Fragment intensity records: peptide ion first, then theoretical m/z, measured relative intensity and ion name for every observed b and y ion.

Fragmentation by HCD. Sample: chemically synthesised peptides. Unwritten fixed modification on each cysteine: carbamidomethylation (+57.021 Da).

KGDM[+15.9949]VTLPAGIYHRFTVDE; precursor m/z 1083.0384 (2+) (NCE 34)
301.151: 0.281 <b3>, 465.242: 0.056 <b9^2>, 547.254: 0.175 <b5>, 648.302: 0.111 <b6>, 702.849: 0.100 <y12^2>, 761.386: 0.231 <b7>, 766.373: 0.194 <y6>, 778.406: 0.069 <b14^2>,
903.432: 0.212 <y7>, 1009.512: 0.124 <b18^2>, 1066.495: 0.254 <y8>, 1236.601: 0.247 <y10>, 1307.638: 0.105 <y11>, 1404.691: 1.000 <y12>, 1517.775: 0.076 <y13>, 1618.822: 0.060 <y14>

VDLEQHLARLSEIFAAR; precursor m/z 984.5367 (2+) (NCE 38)
175.119: 0.879 <y1>, 215.103: 0.148 <b2>, 317.193: 0.097 <y3>, 328.187: 0.137 <b3>, 457.229: 0.108 <b4>, 464.262: 0.110 <y4>, 577.346: 0.328 <y5>, 692.396: 0.113 <y12^2>,
696.367: 0.274 <b12^2>, 706.388: 0.047 <y6>, 722.347: 0.241 <b6>, 752.910: 0.098 <b13^2>, 756.426: 0.295 <y13^2>, 793.420: 0.170 <y7>, 826.444: 0.049 <b14^2>, 835.431: 0.108 <b7>,
877.489: 1.000 <y15^2>, 906.504: 0.312 <y8>, 1133.643: 0.033 <y10>, 1262.685: 0.032 <b11>, 1391.728: 0.110 <b12>

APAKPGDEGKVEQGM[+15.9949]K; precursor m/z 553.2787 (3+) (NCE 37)
147.113: 0.147 <y1>, 169.097: 0.631 <b2>, 240.134: 0.198 <b3>, 294.148: 0.067 <y2>, 351.170: 0.141 <y3>, 368.229: 0.123 <b4>, 418.221: 0.077 <y7^2>, 446.731: 0.133 <y8^2>,
476.248: 0.054 <b10^2>, 511.253: 0.074 <y9^2>, 525.783: 0.037 <b11^2>, 597.277: 0.105 <y11^2>, 608.271: 0.211 <y5>, 645.803: 1.000 <y12^2>, 682.844: 0.025 <b14^2>, 707.339: 0.303 <y6>,
709.851: 0.148 <y13^2>, 745.369: 0.163 <y14^2>, 766.373: 0.042 <b8>, 793.896: 0.070 <y15^2>, 823.394: 0.063 <b9>, 892.456: 0.080 <y8>, 1021.498: 0.046 <y9>, 1193.547: 0.037 <y11>,
1290.599: 0.098 <y12>

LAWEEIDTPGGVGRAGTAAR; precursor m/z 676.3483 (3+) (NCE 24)
159.092: 0.425 <imm. W>, 185.128: 0.133 <b2>, 371.208: 0.181 <b3>, 380.215: 0.028 <y8^2>, 429.749: 0.007 <y9^2>, 458.260: 0.012 <y10^2>, 475.262: 0.007 <y5>, 486.770: 0.016 <y11^2>,
500.250: 0.136 <b4>, 535.297: 0.402 <y12^2>, 546.299: 0.009 <y6>, 585.821: 0.478 <y13^2>, 629.293: 0.158 <b5>, 643.334: 0.969 <y14^2>, 699.876: 0.740 <y15^2>, 742.377: 0.073 <b6>,
764.397: 1.000 <y16^2>, 828.919: 0.771 <y17^2>, 857.404: 0.031 <b7>, 921.958: 0.269 <y18^2>, 957.477: 0.081 <y19^2>, 958.452: 0.129 <b8>

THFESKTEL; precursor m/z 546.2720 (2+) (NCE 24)
132.102: 0.028 <y1>, 239.114: 1.000 <b2>, 261.145: 0.031 <y2>, 362.192: 0.044 <y3>, 365.680: 0.006 <b6^2>, 386.182: 0.182 <b3>, 416.203: 0.014 <b7^2>, 480.725: 0.419 <b8^2>,
490.287: 0.016 <y4>, 495.748: 0.318 <y8^2>, 515.225: 0.090 <b4>, 577.319: 0.113 <y5>, 602.257: 0.036 <b5>, 706.362: 0.159 <y6>, 730.352: 0.091 <b6>, 831.400: 0.058 <b7>,
853.430: 0.851 <y7>, 960.442: 0.022 <b8>

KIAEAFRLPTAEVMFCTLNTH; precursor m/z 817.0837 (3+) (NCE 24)
156.077: 1.000 <y1>, 257.124: 0.128 <y2>, 371.167: 0.124 <y3>, 512.223: 0.065 <y8^2>, 585.299: 0.108 <y5>, 664.372: 0.213 <b12^2>, 713.906: 0.559 <b13^2>, 745.330: 0.226 <y6>,
779.427: 0.326 <b14^2>, 852.961: 0.169 <b15^2>, 892.398: 0.306 <y7>, 1004.493: 0.174 <y17^2>, 1023.439: 0.212 <y8>, 1069.014: 0.096 <y18^2>, 1097.063: 0.140 <b19^2>, 1104.532: 0.576 <y19^2>,
1147.587: 0.150 <b20^2>, 1161.074: 0.177 <y20^2>